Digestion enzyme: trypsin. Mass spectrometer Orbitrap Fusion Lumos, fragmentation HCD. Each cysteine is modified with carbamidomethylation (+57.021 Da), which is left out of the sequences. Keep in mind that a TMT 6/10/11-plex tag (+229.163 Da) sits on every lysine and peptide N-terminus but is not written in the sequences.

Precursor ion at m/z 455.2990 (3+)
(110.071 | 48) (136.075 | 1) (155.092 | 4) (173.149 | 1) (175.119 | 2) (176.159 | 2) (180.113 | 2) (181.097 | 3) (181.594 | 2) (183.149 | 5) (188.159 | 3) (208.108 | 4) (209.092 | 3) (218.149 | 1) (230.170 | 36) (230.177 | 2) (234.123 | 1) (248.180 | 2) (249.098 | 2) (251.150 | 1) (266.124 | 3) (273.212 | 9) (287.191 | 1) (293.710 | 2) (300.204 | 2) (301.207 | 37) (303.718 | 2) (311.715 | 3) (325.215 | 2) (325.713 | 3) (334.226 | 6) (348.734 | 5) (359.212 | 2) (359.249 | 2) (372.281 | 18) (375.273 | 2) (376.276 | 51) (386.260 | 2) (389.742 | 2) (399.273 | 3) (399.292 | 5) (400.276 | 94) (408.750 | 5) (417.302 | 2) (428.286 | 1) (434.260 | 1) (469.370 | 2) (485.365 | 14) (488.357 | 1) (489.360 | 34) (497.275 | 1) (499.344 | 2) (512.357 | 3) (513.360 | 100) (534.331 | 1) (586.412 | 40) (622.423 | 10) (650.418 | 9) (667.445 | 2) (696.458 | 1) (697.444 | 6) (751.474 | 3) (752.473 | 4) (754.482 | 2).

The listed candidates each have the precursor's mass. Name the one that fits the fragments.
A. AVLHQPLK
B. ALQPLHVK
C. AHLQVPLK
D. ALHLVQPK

AVLHQPLK, labeled A. Count of matched b and y ions: 10 for A, 3 for B, 6 for C and 2 for D.

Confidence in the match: firm
Marked peaks:
376.276 y1
489.360 y2
586.412 y3
293.710 y3++
301.207 b1
400.276 b2
513.360 b3
650.418 b4
325.713 b4++
389.742 b5++
359.249 y1-NH3
696.458 y4-H2O
697.444 y4-NH3
273.212 a1
372.281 a2
485.365 a3
622.423 a4
251.150 LH internal
266.124 HQ internal
110.071 immonium H
230.170 intact tag